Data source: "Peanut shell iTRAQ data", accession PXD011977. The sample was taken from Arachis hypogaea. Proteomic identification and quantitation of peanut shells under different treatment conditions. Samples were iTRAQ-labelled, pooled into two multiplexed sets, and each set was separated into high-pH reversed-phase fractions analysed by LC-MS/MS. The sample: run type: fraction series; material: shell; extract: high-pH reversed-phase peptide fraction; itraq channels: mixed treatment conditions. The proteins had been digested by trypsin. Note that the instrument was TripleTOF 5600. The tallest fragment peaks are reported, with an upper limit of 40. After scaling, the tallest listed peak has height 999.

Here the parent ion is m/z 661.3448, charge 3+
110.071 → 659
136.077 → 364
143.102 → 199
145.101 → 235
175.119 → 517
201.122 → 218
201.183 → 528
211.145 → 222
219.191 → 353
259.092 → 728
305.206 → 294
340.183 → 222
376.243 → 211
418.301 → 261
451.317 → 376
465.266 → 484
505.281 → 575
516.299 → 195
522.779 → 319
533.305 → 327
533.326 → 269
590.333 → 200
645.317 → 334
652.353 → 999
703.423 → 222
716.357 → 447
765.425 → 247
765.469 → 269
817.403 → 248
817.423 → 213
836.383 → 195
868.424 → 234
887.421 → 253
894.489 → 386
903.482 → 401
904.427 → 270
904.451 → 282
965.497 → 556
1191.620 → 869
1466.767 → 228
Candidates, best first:
  [iTRAQ8plex]-AEFIEALSTAENQVR: 0.99
Modifications: an iTRAQ 8-plex tag on the N-terminus | Molecular formula: C79[13C]7H140N23[15N]O29 | Calculated monoisotopic mass: 1981.0423 Da | Mass error: -15.0 ppm | Explained intensity: 26% | Observed mass: 1981.013 Da | Residues the ladder does not order: E2-F3, I4-E5, A6-L7, A10-E11, N12-V14
Peak assignments: y1 (175.119) | b1 (376.243) | y4 (516.299) | b3 (652.353) | y6 (716.357) | y7 (817.423) | y8-NH3 (887.421) | b5 (894.489) | y8 (904.451) | b11 (1466.767)